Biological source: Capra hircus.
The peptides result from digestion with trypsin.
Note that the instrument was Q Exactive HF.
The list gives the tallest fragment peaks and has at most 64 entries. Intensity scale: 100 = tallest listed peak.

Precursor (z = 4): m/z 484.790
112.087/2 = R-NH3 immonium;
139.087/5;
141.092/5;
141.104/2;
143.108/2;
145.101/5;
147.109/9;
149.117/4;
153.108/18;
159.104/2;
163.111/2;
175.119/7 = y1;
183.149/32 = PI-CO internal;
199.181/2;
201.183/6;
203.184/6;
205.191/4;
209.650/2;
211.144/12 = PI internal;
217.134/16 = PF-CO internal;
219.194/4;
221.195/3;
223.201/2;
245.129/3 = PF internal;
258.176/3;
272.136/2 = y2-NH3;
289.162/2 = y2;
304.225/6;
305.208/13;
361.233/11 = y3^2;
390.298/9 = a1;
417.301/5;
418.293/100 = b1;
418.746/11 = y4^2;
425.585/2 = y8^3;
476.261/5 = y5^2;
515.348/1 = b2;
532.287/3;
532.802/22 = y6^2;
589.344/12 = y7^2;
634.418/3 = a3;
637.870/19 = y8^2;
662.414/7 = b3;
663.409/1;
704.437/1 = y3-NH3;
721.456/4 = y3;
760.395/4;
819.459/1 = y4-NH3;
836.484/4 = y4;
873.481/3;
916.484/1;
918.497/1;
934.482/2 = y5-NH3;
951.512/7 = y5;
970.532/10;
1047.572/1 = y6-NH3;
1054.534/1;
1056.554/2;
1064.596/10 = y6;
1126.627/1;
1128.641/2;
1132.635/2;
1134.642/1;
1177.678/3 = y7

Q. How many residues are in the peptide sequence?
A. The peptide has 11 residues.

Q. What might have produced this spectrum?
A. [iTRAQ8plex]-LPFPIIDDK[iTRAQ8plex]NR, 0.99

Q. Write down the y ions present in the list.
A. y1, y2, y3, y4, y5, y6, y7 and y8.

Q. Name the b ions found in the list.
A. b1, b2 and b3.

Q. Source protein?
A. Thioredoxin domain-containing protein (A0A8C2R650), residues 223 to 233 (shared; other genes: 4).